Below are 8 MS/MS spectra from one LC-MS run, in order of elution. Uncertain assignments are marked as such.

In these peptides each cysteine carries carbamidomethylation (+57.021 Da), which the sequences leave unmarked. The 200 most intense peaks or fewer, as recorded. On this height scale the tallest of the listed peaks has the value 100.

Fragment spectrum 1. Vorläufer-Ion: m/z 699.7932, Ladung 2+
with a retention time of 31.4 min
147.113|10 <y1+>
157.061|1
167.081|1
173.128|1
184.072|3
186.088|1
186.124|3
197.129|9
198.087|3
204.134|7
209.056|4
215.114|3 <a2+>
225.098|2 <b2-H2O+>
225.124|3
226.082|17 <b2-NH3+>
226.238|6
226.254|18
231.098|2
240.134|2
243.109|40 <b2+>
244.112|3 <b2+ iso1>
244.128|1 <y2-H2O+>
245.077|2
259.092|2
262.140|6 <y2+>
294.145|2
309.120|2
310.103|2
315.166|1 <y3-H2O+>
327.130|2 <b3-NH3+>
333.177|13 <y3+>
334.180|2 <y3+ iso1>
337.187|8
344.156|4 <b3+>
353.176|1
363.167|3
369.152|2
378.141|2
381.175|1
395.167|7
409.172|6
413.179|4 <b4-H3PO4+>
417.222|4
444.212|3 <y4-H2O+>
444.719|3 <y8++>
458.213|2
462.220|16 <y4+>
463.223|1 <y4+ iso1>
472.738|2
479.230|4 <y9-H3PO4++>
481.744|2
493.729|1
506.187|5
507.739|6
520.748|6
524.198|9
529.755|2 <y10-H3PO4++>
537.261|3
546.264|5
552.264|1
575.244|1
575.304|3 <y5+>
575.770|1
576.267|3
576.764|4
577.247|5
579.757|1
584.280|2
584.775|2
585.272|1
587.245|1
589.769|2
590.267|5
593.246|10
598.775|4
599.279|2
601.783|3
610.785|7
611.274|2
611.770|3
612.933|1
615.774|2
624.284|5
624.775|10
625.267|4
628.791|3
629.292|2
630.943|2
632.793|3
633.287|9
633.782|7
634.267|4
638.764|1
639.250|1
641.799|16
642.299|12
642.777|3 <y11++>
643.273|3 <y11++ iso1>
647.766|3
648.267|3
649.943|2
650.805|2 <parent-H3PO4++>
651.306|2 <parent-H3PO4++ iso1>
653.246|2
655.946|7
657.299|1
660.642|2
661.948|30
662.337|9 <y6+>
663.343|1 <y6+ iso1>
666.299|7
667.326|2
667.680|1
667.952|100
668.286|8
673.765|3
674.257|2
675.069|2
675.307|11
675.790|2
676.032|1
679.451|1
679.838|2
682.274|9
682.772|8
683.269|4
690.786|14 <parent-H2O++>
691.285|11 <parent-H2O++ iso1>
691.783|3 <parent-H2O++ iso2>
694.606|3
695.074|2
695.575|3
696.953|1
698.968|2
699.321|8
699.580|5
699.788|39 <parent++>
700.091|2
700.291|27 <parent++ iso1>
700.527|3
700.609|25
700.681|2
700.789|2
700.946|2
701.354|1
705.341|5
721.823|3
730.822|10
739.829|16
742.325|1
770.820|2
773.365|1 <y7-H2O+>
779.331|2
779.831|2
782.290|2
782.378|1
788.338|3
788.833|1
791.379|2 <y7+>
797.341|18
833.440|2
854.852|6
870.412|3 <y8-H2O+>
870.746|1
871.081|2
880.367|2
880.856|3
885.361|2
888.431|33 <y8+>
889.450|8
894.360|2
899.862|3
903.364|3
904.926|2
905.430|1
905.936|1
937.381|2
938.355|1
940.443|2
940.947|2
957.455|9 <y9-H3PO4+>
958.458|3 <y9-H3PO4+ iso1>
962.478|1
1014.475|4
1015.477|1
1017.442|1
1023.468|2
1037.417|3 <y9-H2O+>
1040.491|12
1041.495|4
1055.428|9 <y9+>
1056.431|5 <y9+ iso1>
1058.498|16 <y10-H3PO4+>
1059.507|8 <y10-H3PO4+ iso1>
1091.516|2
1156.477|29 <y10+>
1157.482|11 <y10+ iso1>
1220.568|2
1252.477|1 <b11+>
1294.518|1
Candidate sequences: {"NQTS[Phospho]PESIEADK": 0.99}
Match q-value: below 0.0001

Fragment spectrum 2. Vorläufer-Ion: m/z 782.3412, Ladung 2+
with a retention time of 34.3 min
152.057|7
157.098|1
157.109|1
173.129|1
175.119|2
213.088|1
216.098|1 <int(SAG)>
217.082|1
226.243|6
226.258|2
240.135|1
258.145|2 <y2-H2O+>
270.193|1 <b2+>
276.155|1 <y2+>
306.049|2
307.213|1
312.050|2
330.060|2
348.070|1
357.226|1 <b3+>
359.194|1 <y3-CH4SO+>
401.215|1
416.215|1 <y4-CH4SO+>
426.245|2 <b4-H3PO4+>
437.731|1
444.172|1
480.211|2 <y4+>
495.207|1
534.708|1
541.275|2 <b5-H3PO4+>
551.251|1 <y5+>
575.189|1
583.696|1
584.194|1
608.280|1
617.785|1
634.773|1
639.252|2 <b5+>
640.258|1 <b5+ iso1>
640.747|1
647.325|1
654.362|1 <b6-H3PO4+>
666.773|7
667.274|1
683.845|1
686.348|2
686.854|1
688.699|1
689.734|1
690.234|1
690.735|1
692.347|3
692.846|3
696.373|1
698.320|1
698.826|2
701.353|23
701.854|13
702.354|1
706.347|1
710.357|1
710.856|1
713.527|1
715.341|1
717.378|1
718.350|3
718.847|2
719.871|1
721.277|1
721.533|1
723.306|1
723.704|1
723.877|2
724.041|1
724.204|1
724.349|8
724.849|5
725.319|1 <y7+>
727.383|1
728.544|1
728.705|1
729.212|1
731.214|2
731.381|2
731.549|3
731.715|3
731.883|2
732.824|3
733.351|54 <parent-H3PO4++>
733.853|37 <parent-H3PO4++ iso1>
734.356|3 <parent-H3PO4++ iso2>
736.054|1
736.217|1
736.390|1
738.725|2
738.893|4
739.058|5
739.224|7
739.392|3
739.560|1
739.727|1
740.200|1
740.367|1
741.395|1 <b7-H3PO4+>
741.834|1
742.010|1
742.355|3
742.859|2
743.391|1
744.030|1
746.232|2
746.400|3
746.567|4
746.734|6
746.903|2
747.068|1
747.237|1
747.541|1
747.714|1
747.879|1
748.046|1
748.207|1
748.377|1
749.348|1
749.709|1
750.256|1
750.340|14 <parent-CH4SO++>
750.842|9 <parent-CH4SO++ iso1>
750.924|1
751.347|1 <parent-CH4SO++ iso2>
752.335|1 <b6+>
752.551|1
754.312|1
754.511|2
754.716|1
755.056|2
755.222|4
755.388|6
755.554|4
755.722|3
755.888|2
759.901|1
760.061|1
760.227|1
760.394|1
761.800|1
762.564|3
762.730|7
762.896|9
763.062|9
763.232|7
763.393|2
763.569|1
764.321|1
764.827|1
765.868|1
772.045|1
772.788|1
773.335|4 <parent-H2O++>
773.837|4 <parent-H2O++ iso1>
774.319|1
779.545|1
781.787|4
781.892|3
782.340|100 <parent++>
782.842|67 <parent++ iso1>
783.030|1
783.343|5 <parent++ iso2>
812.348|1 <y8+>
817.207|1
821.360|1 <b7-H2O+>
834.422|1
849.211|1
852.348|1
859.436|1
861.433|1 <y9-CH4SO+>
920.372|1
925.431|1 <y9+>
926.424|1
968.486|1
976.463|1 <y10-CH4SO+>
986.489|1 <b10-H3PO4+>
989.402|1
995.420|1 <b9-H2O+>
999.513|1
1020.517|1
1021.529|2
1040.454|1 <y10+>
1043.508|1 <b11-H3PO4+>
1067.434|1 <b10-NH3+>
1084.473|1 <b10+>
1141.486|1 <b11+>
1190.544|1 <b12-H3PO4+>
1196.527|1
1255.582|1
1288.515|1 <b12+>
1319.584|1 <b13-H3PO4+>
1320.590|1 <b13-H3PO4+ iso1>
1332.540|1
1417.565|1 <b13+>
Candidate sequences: {"RLSS[Phospho]DLSSSAGM[Oxidation]EK": 0.60, "RLS[Phospho]SDLSSSAGM[Oxidation]EK": 0.40}

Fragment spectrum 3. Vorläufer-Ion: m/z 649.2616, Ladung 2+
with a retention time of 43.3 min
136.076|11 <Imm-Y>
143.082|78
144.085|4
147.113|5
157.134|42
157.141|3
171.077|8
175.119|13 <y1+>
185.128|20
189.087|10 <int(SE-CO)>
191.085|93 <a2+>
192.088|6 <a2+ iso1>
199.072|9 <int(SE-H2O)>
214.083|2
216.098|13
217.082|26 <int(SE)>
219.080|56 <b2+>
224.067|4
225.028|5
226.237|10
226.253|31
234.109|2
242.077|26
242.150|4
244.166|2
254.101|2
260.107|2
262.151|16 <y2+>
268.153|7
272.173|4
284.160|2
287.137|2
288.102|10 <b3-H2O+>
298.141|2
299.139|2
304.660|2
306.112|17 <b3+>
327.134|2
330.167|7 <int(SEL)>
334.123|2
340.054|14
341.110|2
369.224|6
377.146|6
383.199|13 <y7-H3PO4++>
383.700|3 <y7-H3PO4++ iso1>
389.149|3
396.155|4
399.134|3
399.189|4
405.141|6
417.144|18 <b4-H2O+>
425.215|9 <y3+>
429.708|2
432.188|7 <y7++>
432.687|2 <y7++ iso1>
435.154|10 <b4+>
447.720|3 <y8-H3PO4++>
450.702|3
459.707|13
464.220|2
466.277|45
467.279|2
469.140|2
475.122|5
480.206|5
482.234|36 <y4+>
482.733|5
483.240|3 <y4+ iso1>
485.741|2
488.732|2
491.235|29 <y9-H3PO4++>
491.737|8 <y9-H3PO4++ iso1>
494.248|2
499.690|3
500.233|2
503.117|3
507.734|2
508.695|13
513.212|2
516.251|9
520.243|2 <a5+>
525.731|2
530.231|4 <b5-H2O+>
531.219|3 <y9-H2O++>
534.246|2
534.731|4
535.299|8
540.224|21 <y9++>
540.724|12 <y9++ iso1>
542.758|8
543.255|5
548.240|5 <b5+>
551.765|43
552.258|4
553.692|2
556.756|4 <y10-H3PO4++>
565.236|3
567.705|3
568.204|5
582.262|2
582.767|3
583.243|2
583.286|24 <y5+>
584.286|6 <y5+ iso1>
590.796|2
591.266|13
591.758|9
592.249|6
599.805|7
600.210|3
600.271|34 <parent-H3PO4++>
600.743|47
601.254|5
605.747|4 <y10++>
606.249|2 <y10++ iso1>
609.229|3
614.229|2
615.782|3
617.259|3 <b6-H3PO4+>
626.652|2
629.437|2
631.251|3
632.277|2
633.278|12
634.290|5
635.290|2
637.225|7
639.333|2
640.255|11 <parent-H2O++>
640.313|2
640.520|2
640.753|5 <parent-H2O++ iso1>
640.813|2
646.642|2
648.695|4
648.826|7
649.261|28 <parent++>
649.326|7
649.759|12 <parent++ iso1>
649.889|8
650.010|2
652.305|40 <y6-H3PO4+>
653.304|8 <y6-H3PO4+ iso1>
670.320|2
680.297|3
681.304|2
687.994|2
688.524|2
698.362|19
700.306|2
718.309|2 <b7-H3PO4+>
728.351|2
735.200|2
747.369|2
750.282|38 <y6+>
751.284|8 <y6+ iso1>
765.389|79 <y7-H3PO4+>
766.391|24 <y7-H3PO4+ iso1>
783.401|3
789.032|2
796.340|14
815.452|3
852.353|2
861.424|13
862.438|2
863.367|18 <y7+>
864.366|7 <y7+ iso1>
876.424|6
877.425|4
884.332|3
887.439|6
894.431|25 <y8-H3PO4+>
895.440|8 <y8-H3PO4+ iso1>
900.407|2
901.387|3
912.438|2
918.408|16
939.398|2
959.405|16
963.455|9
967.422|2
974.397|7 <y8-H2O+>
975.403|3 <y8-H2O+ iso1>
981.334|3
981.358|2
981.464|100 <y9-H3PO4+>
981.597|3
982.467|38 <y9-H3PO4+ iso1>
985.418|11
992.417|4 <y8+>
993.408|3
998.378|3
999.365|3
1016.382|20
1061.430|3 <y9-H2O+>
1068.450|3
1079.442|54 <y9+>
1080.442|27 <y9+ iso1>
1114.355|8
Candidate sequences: {"SMSELS[Phospho]TGYSR": 0.99}
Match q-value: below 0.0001

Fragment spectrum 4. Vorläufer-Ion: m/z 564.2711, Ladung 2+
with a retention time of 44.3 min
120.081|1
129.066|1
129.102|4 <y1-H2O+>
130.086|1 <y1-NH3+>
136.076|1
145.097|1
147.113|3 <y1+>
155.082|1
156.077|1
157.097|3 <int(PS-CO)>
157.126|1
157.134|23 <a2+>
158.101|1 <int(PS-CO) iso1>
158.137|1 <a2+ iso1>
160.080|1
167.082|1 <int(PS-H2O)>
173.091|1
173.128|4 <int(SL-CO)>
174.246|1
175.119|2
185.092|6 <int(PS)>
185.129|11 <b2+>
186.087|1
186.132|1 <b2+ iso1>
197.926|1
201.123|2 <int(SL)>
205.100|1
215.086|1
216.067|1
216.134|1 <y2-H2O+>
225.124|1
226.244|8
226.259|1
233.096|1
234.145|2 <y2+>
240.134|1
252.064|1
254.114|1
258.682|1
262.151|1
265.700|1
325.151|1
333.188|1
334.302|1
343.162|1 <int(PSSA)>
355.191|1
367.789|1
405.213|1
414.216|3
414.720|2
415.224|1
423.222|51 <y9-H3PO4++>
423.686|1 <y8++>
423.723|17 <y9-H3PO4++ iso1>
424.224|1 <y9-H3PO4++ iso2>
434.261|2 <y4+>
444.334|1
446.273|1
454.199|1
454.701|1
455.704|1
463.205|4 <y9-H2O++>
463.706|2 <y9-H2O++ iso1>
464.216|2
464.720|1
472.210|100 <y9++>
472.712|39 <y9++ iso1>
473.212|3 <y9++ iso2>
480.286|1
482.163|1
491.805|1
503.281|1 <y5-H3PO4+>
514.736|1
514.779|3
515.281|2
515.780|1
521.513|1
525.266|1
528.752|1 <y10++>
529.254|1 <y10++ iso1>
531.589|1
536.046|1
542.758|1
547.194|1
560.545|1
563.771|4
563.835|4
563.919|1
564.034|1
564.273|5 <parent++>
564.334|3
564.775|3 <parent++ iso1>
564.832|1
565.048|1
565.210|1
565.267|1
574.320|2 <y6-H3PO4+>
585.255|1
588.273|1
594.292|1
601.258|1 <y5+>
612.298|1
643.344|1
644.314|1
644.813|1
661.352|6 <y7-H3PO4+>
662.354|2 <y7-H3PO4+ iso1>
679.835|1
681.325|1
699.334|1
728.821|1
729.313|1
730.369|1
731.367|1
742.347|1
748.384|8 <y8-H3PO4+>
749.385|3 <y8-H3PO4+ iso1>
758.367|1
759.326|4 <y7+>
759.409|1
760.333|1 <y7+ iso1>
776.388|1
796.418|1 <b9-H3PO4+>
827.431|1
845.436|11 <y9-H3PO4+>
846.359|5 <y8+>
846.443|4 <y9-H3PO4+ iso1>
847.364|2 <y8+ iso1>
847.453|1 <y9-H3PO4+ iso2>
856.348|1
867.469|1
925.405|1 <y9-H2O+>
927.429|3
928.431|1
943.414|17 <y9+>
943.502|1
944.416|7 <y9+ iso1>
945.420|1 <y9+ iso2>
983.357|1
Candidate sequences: {"ALPSSAS[Phospho]SLSK": 0.60, "ALPSS[Phospho]ASSLSK": 0.35}

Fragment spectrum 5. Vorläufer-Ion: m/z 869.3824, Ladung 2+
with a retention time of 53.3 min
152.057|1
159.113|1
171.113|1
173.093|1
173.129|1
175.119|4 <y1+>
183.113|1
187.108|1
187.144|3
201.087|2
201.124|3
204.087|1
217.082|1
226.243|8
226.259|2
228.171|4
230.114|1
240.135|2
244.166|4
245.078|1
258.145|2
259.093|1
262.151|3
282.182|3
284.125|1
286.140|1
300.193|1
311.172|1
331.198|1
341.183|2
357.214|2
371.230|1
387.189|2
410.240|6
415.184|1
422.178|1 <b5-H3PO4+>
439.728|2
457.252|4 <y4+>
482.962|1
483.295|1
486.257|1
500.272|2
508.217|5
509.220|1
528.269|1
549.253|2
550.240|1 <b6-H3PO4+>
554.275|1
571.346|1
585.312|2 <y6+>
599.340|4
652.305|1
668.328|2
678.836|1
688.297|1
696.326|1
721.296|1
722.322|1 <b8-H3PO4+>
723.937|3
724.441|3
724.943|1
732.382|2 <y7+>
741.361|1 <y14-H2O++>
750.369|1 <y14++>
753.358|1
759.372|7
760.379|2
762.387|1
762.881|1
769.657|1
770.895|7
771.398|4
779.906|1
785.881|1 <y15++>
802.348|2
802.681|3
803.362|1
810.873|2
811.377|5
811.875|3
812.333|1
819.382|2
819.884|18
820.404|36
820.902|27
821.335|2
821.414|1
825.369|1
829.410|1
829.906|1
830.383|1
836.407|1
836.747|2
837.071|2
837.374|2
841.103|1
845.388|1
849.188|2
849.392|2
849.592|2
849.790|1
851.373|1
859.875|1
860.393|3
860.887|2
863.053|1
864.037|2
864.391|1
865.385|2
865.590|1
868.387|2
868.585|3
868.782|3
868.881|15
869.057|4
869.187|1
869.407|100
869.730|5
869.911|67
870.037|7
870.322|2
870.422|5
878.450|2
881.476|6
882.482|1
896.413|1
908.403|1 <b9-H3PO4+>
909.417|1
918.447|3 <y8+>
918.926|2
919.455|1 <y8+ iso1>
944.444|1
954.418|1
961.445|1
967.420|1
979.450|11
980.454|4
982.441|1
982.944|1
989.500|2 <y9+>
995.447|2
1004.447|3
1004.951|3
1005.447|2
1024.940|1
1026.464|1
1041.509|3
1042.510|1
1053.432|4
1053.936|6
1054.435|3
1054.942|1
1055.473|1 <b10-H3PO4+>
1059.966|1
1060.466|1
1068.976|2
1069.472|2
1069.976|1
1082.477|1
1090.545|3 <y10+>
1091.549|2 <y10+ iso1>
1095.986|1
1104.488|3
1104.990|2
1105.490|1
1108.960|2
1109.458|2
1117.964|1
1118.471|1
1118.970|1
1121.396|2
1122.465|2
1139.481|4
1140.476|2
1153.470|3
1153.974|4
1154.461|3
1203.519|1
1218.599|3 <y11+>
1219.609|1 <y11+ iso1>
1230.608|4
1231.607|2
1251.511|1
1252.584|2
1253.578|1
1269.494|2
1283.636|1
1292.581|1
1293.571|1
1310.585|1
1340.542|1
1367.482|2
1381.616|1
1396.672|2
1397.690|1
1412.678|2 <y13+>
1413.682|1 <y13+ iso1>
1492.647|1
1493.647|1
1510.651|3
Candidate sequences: {"S[Phospho]ASGHQTAWFGAPGQR": 0.95}
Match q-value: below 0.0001

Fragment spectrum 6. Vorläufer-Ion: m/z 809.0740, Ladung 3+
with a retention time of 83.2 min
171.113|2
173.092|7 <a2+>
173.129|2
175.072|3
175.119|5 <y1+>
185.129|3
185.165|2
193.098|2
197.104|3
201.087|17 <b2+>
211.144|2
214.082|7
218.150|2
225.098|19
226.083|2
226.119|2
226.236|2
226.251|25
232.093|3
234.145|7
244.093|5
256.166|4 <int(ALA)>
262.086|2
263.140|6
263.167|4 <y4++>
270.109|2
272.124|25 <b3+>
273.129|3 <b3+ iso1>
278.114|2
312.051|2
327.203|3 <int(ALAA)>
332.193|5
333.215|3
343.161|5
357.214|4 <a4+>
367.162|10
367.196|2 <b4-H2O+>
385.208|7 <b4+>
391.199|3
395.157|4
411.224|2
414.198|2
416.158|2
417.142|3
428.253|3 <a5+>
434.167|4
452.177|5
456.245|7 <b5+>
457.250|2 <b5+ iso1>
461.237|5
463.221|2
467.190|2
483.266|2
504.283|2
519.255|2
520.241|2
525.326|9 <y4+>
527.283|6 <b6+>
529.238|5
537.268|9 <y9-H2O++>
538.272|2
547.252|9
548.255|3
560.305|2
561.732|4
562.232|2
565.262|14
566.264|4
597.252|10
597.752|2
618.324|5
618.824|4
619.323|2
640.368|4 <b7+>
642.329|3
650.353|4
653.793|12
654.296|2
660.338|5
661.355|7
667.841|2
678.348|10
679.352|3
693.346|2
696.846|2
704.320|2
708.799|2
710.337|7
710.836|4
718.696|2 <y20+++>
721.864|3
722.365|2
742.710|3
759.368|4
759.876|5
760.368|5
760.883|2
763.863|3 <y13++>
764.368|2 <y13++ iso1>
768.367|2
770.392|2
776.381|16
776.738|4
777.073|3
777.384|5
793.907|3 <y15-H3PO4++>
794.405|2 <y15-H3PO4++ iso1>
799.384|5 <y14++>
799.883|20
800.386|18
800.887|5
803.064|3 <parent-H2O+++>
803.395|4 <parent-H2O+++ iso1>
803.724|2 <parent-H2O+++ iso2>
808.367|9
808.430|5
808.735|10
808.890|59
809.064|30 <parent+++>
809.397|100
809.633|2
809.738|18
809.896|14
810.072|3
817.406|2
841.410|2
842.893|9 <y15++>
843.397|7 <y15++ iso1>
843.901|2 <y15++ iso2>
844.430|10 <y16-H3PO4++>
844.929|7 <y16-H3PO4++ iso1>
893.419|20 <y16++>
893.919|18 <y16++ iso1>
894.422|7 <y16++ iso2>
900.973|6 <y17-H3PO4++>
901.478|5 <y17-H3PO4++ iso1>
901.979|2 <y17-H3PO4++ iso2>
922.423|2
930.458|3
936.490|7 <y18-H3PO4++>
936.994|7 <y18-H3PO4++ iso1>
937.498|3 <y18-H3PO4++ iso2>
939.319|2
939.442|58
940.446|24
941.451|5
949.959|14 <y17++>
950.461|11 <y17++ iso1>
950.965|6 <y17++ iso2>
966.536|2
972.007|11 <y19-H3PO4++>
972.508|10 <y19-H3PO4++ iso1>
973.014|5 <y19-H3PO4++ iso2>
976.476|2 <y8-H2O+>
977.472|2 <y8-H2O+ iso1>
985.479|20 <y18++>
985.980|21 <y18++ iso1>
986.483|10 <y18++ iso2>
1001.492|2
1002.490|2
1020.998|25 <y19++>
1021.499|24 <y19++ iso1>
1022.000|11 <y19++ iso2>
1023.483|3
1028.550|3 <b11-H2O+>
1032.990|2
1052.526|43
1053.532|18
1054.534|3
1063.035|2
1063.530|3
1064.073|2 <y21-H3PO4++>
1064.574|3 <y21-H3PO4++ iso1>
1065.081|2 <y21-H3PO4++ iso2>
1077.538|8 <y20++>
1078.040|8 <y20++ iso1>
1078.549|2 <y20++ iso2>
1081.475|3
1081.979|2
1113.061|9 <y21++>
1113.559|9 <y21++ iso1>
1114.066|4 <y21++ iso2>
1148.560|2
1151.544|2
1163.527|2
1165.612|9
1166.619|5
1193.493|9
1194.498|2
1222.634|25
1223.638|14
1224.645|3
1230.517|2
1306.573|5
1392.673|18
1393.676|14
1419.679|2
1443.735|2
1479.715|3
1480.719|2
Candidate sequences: {"AEALAALTSAFNSSPSSKS[Phospho]PPRR": 0.45, "AEALAALTSAFNSS[Phospho]PSSKSPPRR": 0.20, "AEALAALTSAFNSSPSS[Phospho]KSPPRR": 0.10, "AEALAALTSAFNSSPS[Phospho]SKSPPRR": 0.05}

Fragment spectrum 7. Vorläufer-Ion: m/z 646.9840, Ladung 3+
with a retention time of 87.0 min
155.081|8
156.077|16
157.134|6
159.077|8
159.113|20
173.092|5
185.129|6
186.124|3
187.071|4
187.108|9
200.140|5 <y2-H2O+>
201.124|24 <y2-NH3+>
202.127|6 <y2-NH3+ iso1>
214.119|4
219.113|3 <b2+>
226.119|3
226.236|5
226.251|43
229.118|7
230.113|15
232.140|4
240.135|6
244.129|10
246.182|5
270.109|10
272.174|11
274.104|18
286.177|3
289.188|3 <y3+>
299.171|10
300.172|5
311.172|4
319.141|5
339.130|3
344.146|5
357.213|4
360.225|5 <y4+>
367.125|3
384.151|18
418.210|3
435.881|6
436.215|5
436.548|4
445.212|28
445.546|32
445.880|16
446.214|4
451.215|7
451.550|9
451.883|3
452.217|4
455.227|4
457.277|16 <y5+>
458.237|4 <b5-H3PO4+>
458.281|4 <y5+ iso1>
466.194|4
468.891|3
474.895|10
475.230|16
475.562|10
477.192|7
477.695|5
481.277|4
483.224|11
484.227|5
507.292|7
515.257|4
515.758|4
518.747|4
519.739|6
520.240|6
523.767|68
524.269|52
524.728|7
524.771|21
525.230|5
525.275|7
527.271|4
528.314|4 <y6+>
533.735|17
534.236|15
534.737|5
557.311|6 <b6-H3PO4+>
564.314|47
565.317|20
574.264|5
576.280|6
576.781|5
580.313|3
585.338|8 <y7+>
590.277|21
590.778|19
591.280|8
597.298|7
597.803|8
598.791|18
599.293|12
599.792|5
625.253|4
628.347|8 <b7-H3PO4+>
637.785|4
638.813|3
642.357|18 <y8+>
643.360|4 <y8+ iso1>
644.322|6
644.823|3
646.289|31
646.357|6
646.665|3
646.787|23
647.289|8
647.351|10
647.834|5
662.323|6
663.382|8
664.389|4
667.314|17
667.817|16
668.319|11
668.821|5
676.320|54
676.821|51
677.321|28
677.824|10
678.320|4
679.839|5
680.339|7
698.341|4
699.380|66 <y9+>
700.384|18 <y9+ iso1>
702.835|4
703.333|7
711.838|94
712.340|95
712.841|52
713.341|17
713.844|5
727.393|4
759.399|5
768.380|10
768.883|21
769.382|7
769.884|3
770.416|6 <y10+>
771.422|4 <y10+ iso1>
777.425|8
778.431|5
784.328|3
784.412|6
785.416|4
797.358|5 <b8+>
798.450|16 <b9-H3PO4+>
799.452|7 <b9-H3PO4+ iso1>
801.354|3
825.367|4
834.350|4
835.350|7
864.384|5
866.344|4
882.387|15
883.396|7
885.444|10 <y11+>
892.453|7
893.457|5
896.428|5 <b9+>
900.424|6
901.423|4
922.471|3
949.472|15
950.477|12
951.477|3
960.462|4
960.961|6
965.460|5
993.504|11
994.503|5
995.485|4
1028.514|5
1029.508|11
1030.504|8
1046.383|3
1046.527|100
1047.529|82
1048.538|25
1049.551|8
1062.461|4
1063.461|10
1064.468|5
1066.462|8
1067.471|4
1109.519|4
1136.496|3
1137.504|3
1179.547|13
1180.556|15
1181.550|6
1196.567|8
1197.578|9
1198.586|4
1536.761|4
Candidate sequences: {"FAVAS[Phospho]VAAVSADAGGGAPAAAK": 0.95}
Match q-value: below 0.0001

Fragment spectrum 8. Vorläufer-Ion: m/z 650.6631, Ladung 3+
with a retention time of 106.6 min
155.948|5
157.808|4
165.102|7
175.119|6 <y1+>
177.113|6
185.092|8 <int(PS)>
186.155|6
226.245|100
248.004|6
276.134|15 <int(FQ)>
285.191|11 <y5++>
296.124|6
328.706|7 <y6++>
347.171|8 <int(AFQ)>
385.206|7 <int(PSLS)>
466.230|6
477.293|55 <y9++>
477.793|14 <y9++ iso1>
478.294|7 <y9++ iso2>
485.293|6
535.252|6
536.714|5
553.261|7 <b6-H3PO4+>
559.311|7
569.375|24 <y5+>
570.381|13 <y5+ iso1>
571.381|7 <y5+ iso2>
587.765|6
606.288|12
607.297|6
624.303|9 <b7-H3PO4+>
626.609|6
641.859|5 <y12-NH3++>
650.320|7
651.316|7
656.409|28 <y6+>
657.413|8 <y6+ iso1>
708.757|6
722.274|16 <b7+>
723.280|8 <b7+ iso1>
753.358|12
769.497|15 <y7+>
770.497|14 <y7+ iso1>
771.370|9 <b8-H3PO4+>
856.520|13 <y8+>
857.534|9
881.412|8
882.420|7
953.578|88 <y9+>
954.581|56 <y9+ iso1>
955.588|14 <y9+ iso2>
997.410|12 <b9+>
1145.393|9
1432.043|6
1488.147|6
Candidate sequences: {"ASS[Phospho]PEVAFQPSLSPLAIR": 0.75, "AS[Phospho]SPEVAFQPSLSPLAIR": 0.25}

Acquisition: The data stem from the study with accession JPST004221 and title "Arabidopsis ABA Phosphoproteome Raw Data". The analysed material came from Arabidopsis thaliana. Digestion: trypsin. Spectra from Q Exactive, fragmentation method HCD.